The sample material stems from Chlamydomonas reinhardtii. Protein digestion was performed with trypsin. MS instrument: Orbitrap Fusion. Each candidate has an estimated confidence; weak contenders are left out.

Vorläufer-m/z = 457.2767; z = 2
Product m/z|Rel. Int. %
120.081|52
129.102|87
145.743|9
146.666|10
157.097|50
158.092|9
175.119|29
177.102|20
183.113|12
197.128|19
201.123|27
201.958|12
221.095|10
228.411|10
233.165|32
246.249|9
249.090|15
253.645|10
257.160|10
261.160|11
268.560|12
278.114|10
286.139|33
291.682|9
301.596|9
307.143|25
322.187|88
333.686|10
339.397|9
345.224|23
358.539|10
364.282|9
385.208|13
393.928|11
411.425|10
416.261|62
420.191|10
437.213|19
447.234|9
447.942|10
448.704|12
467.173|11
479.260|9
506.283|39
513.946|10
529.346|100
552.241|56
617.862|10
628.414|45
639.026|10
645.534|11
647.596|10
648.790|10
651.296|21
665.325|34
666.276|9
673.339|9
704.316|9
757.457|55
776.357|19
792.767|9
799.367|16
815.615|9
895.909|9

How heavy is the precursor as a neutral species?
Multiplying (m/z − 1.00728) by 2 gives a neutral mass of 912.539 Da.

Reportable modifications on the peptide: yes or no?
The answer is no.

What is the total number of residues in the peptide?
Residue count: 9.

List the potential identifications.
{"GVEVLAAVR": 0.99}

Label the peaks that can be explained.
529.346 → y5
129.102 → a2
416.261 → y4
757.457 → y7
157.097 → b2
628.414 → y6
286.139 → b3
175.119 → y1
345.224 → y3
385.208 → b4
257.160 → y2-17
158.092 → y1-17

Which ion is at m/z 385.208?
The peak at m/z 385.208 belongs to b4, i.e. the first 4 residues (GVEV), charge 1+.

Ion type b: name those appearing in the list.
b2, b3 and b4.